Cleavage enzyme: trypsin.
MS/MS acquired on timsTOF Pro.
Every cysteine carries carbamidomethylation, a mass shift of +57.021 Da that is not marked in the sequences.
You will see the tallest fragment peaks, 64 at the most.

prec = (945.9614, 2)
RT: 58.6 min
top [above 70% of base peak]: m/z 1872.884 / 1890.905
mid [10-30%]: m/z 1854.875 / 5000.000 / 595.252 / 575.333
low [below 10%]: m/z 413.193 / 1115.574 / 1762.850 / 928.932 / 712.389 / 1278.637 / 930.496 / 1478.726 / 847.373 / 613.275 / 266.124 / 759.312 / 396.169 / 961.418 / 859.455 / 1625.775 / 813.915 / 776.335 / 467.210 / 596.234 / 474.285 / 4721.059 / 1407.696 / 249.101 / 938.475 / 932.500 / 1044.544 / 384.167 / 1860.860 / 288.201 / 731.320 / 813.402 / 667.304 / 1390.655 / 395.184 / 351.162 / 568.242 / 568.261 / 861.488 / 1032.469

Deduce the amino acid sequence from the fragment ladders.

For precursor m/z 945.9614 and charge 2+: neutral mass 1889.908 Da.

y series from the C-terminal end, starting value H2O + H+ (19.018):
y2 288.201: +269.183 = tentatively L/I + R, order unknown
y3 474.285: +186.084 = W
y4 575.333: +101.048 = T
y5 712.389: +137.056 = H
y6 859.455: +147.066 = F
y7 930.496: +71.041 = A
y8 1044.544: +114.048 = N
y9 1115.574: +71.030 = A
y10 1278.637: +163.063 = Y
y11 1407.696: +129.059 = E
y12 1478.726: +71.030 = A
y13 1625.775: +147.049 = F
y14 1762.850: +137.075 = H
Taking the last y ion from MH+ leaves 128.07 = Q

From the N-terminus, the b series, with one proton (1.007) as its origin:
b2 266.124: +265.117 = tentatively H + Q, order unknown
b3 413.193: +147.069 = F
b5 613.275: +200.082 = tentatively A + E, order unknown
b6 776.335: +163.060 = Y
b7 847.373: +71.038 = A
b8 961.418: +114.045 = N
b9 1032.469: +71.051 = A

Putting the steps together: QHFAEYANAFHTW{269.183}. This is not a full sequence.

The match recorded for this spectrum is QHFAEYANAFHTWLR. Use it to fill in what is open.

269.183 Da is LR, whose residues add up to 269.185.
Its calculated mass is 1889.896 Da, and the precursor gives 1889.908.

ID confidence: 99%
Fragment ions: 249.101 is b2-NH3; 266.124 is b2; 288.201 is y2; 395.184 is b3-H2O; 396.169 is b3-NH3; 413.193 is b3; 467.210 is b4-NH3; 474.285 is y3; 575.333 is y4; 595.252 is b5-H2O; 613.275 is b5; 712.389 is y5; 759.312 is b6-NH3; 776.335 is b6; 813.402 is y13^2; 847.373 is b7; 859.455 is y6; 930.496 is y7; 961.418 is b8; 1032.469 is b9; 1044.544 is y8; 1115.574 is y9; 1278.637 is y10; 1390.655 is y11-NH3; 1407.696 is y11; 1478.726 is y12; 1625.775 is y13; 1762.850 is y14; 1890.905 is prec